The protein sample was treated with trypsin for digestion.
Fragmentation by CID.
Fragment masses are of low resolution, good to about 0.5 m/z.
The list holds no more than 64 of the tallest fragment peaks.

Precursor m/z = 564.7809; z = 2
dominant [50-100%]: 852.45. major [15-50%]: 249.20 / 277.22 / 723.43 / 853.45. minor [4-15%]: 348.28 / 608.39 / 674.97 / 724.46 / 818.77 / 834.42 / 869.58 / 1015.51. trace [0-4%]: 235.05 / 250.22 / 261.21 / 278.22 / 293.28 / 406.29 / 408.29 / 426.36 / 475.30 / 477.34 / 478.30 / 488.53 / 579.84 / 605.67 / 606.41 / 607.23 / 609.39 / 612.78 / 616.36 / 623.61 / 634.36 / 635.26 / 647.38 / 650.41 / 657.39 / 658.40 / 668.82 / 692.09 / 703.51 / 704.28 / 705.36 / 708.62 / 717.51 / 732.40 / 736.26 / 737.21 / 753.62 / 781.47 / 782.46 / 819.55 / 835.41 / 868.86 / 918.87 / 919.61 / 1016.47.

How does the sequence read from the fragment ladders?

Precursor at m/z 564.7809 and 2+, hence neutral mass 1127.547 Da.

y ladder from the C-terminus, baseline water + proton = 19.018:
y(n) 261.21: +242.19 = a gap consistent with E + L/I, or K/Q + N
y(n) 348.28: +87.07 = S
y(n) 608.39: +260.11 = a gap consistent with E + M, or F + L/I, or L/I + M(+15.99), or P + Y
y(n) 723.43: +115.04 = D
y(n) 852.45: +129.02 = E
y(n) 1015.51: +163.06 = Y
MH+ minus the last y ion: 113.04 = L/I

From the N-terminus, the b series, with one proton (1.007) as its origin:
b2 277.22: +276.21 = a gap consistent with E + F, or E + M(+15.99), or L/I + Y
b3 406.29: +129.07 = E
b5 634.36: +228.07 = a gap consistent with D + L/I, or E + V, or M + P, or N + N
b6 781.47: +147.11 = F

Across the two ladders, b 634.36 to the complement of y 608.39: 113.19 = L/I

That gives LYEDLFS<242.19>; these steps do not settle the rest. Leu and Ile weigh the same, so both are written L.

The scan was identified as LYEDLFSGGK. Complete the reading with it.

242.19 = GGK (calculated 242.138)
The peptide's calculated mass is 1127.550 Da.

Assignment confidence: 0.99
Ions assigned:
852.45: y8
853.45: y8 iso1
249.20: a2
723.43: y7
277.22: b2
1015.51: y9
724.46: y7 iso1
608.39: y6
348.28: y4
834.42: y8-H2O
634.36: b5
406.29: b3
1016.47: y9 iso1
606.41: a5
781.47: b6
477.34: y5-H2O
261.21: y3
609.39: y6 iso1
635.26: b5 iso1
782.46: b6 iso1